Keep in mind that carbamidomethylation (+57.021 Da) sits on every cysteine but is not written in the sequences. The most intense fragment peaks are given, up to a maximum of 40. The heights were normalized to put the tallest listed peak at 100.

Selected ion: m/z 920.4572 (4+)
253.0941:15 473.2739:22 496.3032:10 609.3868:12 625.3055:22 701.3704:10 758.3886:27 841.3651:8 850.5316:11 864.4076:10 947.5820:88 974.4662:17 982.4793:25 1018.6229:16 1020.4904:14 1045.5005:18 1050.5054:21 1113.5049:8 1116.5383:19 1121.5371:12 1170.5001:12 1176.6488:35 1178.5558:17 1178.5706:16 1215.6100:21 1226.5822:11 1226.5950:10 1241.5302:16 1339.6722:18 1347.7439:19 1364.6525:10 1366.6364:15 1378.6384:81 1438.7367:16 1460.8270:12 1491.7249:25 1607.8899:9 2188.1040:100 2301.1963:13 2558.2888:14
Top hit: DHSARPEQVTGAEIPECGHFIAEEAPGALLAHLR, 0.90
Modifications: only the fixed ones
Molecular formula: C159H248N48O51S
Precursor error: -0.3 ppm
Explained intensity: 62%
Cleavages seen: 15 of 33
Organism: Streptomyces rimosus
Fragment annotation:
253.0941 15 b2
473.2739 22 n/a
496.3032 10 y4
609.3868 12 y5
625.3055 22 b12++
701.3704 10 n/a
758.3886 27 n/a
841.3651 8 n/a
850.5316 11 y8
864.4076 10 n/a
947.5820 88 y9
974.4662 17 n/a
982.4793 25 n/a
1018.6229 16 y10
1020.4904 14 b9
1045.5005 18 n/a
1050.5054 21 n/a
1113.5049 8 n/a
1116.5383 19 n/a
1121.5371 12 b10
1170.5001 12 n/a
1176.6488 35 n/a
1178.5558 17 b11
1178.5706 16 n/a
1215.6100 21 y22++
1226.5822 11 n/a
1226.5950 10 n/a
1241.5302 16 n/a
1339.6722 18 n/a
1347.7439 19 y13
1364.6525 10 n/a
1366.6364 15 b25++
1378.6384 81 b13
1438.7367 16 n/a
1460.8270 12 y14
1491.7249 25 b14
1607.8899 9 y15
2188.1040 100 y20
2301.1963 13 y21
2558.2888 14 y24

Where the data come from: The specimen is from Streptomyces rimosus subsp. rimosus. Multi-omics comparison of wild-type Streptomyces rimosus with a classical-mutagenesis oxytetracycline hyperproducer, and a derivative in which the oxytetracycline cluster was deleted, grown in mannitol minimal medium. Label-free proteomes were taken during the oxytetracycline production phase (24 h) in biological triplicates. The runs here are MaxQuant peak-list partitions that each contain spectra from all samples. The sample: material: cells. The proteins underwent trypsin digestion. The instrument in this experiment was Q Exactive HF. Fragment m/z values are singly charged equivalents where a charge could be assigned, and as recorded otherwise.